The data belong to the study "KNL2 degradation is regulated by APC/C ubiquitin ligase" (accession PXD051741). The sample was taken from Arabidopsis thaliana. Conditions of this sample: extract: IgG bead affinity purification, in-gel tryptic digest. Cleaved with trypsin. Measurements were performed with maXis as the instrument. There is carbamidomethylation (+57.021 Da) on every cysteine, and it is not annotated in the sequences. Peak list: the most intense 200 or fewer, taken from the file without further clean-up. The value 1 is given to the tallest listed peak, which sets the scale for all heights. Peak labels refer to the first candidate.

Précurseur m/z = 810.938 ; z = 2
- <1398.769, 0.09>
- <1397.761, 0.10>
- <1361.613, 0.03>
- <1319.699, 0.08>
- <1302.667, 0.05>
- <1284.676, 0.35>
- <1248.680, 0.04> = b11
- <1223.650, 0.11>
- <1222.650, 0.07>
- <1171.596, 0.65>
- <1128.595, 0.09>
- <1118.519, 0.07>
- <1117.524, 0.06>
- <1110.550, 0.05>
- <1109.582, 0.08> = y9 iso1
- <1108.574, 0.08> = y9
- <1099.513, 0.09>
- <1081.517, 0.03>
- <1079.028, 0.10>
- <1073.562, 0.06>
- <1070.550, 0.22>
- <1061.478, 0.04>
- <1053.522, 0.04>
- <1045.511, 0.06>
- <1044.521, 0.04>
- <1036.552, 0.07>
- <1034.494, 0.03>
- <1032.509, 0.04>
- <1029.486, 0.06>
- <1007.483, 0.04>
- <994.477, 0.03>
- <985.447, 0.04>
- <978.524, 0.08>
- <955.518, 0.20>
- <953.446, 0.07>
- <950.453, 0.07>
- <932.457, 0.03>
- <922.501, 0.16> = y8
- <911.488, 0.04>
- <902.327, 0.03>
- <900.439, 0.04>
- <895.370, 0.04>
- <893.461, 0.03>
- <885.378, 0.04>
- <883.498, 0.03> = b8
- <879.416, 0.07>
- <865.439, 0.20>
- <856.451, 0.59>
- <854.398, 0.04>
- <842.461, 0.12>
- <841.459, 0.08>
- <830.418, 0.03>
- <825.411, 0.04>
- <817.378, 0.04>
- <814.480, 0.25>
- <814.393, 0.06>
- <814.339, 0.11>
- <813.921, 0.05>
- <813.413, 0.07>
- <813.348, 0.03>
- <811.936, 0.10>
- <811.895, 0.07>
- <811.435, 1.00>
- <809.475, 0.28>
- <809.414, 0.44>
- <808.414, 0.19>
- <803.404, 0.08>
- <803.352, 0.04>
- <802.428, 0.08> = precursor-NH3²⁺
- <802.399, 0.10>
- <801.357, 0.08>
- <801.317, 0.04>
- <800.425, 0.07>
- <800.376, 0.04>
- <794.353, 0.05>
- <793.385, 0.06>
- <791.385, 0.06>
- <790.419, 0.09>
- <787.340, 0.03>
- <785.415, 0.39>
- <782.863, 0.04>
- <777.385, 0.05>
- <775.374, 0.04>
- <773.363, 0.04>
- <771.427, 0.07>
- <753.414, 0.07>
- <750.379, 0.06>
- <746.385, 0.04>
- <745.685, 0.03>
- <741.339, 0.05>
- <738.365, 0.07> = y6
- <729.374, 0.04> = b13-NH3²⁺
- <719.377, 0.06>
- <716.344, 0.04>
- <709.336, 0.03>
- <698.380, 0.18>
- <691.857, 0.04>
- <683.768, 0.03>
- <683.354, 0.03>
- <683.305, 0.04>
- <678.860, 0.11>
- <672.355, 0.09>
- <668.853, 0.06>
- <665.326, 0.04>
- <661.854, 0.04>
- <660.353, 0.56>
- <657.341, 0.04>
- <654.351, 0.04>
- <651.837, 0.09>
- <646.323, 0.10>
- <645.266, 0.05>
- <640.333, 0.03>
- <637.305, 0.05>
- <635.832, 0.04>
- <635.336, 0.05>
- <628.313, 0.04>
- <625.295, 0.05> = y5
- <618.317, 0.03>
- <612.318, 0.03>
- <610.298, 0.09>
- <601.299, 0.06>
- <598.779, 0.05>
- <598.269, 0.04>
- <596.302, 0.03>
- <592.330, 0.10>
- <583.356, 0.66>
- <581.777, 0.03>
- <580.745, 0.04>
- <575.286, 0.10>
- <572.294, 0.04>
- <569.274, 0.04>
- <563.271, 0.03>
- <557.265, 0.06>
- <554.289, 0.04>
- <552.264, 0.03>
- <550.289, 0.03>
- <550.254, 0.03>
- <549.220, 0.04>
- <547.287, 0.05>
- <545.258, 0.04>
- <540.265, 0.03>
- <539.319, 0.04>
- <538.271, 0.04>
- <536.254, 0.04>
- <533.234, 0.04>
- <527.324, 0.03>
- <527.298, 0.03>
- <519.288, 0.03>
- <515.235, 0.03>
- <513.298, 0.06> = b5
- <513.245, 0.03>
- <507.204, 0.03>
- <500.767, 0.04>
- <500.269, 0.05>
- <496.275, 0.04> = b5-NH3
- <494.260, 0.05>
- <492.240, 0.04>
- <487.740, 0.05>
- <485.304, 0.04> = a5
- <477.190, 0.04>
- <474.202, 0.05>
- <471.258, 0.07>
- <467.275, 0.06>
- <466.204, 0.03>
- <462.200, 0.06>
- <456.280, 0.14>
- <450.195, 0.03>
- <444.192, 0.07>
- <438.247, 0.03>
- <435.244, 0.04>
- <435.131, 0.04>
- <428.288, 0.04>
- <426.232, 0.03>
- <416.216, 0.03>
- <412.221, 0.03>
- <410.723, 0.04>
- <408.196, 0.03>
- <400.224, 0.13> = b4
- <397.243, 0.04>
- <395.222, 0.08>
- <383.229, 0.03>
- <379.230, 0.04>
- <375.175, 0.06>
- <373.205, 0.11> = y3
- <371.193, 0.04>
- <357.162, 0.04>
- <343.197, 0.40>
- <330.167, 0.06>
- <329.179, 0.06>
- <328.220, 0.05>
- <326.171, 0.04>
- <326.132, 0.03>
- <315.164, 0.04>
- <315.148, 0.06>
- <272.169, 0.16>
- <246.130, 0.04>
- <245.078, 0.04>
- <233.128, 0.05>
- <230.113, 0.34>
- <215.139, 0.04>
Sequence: IATNIWIALHDPEK
Confidence in the match: 0.90
Alternative assignments: none
Mods: none; Chemical formula: C75H117N19O21; Calculated mass: 1619.8671 Da; Matched intensity: 6%; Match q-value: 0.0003; Observed mass: 1619.861 Da; Stretches of unproven order: I1-N4, I7-A8, H10-D11, P12-K14